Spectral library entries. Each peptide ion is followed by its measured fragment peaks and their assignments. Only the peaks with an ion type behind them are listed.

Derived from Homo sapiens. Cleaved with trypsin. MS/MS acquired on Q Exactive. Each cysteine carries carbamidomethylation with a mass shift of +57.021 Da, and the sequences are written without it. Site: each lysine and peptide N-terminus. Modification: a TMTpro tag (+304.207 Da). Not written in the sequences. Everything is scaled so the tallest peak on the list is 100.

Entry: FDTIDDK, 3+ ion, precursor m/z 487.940
305.212[15] whole tag
451.318[47] y1
566.344[27] y2
567.308[41] b2
650.344[26] b3-H2O
668.355[100] b3
681.371[61] y3
Confidence in the match: 98%